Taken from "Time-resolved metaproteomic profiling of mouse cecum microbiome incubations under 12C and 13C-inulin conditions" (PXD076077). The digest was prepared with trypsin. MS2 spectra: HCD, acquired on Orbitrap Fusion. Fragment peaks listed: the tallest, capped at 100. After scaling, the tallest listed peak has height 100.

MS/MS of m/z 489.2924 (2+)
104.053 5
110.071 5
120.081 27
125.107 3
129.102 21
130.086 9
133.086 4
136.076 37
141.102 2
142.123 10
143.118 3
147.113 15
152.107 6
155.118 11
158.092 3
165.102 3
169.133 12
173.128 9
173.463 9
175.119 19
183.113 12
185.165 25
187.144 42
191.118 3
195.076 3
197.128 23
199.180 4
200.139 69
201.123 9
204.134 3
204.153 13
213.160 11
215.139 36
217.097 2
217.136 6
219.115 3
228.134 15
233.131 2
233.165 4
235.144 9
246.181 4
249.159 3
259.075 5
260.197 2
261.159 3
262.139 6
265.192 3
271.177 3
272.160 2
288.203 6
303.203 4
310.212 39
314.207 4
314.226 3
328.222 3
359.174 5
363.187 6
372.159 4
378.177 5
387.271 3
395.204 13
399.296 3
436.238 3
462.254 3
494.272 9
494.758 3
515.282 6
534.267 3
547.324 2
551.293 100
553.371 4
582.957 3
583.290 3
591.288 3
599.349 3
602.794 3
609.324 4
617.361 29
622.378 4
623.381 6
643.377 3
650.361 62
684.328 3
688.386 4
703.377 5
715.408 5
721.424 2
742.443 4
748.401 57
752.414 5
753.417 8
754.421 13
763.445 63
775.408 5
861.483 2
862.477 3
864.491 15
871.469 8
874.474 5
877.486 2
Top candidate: LTLVGVGYR
ID confidence: 0.99
Calculated monoisotopic mass: 976.5706 Da; Mass error: -0.3 ppm; Bond coverage: 7 of 8; Measured neutral mass: 976.570 Da
Assigned peaks:
- immonium Y, 136.076
- y1-NH3, 158.092
- y1, 175.119
- internal LV-CO, 185.165
- a2, 187.144
- b2-H2O, 197.128
- internal LV, 213.160
- b2, 215.139
- b3-H2O, 310.212
- internal TLV, 314.207
- b3, 328.222
- y3-NH3, 378.177
- y3, 395.204
- y4, 494.272
- y5-NH3, 534.267
- y5, 551.293
- y6, 650.361
- y7, 763.445
- y8, 864.491